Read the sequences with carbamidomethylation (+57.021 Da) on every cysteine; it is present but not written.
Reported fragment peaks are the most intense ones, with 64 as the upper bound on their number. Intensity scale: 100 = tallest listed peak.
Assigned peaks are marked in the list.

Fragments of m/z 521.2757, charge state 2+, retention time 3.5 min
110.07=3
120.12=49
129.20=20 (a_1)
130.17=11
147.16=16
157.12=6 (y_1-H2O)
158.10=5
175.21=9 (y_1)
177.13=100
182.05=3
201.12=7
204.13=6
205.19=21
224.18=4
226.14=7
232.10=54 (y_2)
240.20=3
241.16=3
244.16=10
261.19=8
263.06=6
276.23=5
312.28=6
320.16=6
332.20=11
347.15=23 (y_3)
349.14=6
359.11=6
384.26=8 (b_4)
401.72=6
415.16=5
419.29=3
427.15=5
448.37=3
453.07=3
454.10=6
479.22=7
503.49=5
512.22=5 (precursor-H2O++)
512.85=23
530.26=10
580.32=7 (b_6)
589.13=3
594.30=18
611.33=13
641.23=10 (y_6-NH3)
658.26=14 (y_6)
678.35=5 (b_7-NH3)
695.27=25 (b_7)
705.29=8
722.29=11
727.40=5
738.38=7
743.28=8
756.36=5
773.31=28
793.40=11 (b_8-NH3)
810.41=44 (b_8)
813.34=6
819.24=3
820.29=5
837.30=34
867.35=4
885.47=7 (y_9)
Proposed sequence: RGVAPVDDGR
Posterior probability: 0.99
Intensity explained: 31%; Observed mass: 1040.537 Da; Stretches of unproven order: G2-A4, P5-V6

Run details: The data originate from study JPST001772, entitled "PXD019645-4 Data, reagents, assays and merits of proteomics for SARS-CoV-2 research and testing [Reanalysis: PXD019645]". Enzyme: trypsin. Tandem mass spectra were obtained on Orbitrap Fusion Lumos. Fragment m/z values are accurate only to about 0.5.